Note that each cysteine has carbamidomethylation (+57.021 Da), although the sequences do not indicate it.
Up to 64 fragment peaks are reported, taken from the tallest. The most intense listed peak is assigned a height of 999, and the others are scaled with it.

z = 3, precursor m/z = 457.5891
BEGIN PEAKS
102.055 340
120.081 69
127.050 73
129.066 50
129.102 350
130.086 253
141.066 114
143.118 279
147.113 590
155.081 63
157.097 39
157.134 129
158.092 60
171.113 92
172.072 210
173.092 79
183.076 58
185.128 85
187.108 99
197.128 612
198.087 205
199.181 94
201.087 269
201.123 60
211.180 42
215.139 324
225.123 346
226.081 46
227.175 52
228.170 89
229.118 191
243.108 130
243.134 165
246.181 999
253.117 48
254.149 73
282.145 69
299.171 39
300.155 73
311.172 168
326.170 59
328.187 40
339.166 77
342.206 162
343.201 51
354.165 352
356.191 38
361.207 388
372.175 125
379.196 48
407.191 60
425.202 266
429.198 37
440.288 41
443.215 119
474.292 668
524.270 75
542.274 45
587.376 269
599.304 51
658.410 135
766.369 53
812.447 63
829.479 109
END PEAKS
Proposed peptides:
1. ELEAVGNALIDVK - near certain
Molecular formula: C60H103N15O21
Calculated mass: 1369.7453 Da
Precursor error: +0.1 ppm
Explained intensity: 78%
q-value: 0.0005
Observed mass: 1369.745 Da
Order not fixed by the main ion series: E1-L2
Peak assignments: [(246.18, "y2"), (474.29, "y4"), (147.11, "y1"), (361.21, "y3"), (354.17, "b3-H2O"), (129.10, "y1-H2O"), (225.12, "b2-H2O"), (102.06, "a1"), (215.14, "a2"), (143.12, "AV-CO internal"), (201.09, "EA internal"), (587.38, "y5"), (425.20, "b4-H2O"), (130.09, "y1-NH3"), (172.07, "GN internal"), (229.12, "ID internal"), (243.13, "b2"), (658.41, "y6"), (243.11, "GNA internal"), (157.13, "AL-CO internal"), (372.18, "b3"), (443.22, "b4"), (829.48, "y8"), (199.18, "LI-CO internal"), (171.11, "AV internal"), (228.17, "y2-H2O"), (185.13, "AL internal"), (173.09, "EA-CO internal"), (524.27, "b5-H2O"), (300.16, "EAV internal"), (282.15, "EAV-H2O internal"), (812.45, "y8-NH3"), (201.12, "ID-CO internal"), (183.08, "EA-H2O internal"), (766.37, "b8-H2O"), (227.18, "LI internal"), (599.30, "b6"), (343.20, "y3-H2O"), (328.19, "IDV internal"), (157.10, "VG internal"), (299.17, "NAL internal"), (356.19, "GNAL internal")]

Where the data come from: Digestion protease: trypsin. Acquisition: HCD on Q Exactive HF.